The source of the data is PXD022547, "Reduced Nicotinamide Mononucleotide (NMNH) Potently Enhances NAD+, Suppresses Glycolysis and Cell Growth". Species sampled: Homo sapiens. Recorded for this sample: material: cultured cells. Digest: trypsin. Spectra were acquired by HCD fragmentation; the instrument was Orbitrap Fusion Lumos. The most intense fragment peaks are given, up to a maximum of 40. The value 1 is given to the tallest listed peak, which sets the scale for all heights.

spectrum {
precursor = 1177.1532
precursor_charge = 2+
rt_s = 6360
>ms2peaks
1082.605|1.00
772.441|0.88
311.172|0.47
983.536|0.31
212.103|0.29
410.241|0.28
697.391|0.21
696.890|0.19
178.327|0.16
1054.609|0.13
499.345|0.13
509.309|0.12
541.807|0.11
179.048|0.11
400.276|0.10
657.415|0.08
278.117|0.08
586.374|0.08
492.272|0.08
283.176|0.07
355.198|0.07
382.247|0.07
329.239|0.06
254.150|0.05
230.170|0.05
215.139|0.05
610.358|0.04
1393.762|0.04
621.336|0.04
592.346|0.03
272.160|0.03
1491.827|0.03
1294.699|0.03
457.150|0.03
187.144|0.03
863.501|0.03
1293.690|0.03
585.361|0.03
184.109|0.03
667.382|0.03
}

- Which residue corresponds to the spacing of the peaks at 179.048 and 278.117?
  Gap 99.069: valine (V), residue mass 99.068.

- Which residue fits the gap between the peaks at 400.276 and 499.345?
  For a gap of 99.069, the match is valine (V), with residue mass 99.068.

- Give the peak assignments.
  179.048 y1, 278.117 y2, 329.239 b1, 400.276 b2, 499.345 b3, 586.374 b4, 657.415 b5, 772.441 b6, 983.536 b8, 1082.605 b9, 1293.690 b11, 1491.827 b13, 1054.609 a9, 184.109 internal PN-CO, 187.144 internal LT-CO, 212.103 internal PN, 215.139 internal LT, 254.150 internal TGL-H2O, 272.160 internal TGL, 311.172 internal PNV, 410.241 internal VPNV, 509.309 internal PNVVV, 610.358 internal PNVVVT, 621.336 internal PNVPNV, 230.170 intact tag, 1294.699 b11 iso1

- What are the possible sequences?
  (tmt)-VAVSADPNVPNVVVTGLTLVC(cam)
How sure: 99%

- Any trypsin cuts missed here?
  Zero missed sites.

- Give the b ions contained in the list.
  b1, b2, b3, b4, b5, b6, b8, b9, b11 and b13.

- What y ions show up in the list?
  y1 and y2.

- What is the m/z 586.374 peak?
  m/z 586.374 is b4: the first 4 residues (VAVS), charge 1+.